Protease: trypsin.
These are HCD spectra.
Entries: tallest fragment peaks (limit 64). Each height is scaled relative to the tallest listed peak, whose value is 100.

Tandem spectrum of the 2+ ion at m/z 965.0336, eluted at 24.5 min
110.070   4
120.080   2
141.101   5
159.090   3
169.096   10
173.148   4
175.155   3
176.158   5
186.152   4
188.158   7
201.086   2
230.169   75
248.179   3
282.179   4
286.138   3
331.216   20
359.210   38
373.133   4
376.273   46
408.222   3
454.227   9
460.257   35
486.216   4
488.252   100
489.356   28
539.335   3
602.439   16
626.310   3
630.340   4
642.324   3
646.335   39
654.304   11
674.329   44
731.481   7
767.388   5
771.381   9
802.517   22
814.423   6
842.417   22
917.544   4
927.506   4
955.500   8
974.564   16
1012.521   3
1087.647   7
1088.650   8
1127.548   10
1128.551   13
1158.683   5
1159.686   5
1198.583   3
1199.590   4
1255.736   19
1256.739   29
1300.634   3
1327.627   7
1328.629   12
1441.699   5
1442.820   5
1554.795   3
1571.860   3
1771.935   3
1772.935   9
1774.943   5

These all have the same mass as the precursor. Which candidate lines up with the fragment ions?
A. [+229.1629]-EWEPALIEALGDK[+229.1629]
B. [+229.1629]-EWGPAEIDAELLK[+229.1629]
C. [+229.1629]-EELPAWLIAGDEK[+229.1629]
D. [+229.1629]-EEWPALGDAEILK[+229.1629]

Answer: D

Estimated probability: 99%
Explained peaks:
| m/z | ion |
|---|---|
| 141.101 | internal-PA-CO |
| 159.090 | immonium W |
| 169.096 | internal-PA |
| 201.086 | internal-AE |
| 230.169 | intact tag |
| 282.179 | internal-PAL |
| 286.138 | internal-LGD |
| 331.216 | a1 |
| 359.210 | b1 |
| 373.133 | internal-GDAE |
| 376.273 | y1 |
| 454.227 | internal-PALGD |
| 460.257 | a2 |
| 488.252 | b2 |
| 489.356 | y2 |
| 602.439 | y3 |
| 646.335 | a3 |
| 674.329 | b3 |
| 731.481 | y4 |
| 771.381 | b4 |
| 802.517 | y5 |
| 814.423 | a5 |
| 842.417 | b5 |
| 917.544 | y6 |
| 927.506 | a6 |
| 955.500 | b6 |
| 974.564 | y7 |
| 1012.521 | b7 |
| 1087.647 | y8 |
| 1088.650 | y8 isotope |
| 1127.548 | b8 |
| 1128.551 | b8 isotope |
| 1158.683 | y9 |
| 1159.686 | y9 isotope |
| 1198.583 | b9 |
| 1199.590 | b9 isotope |
| 1255.736 | y10 |
| 1256.739 | y10 isotope |
| 1327.627 | b10 |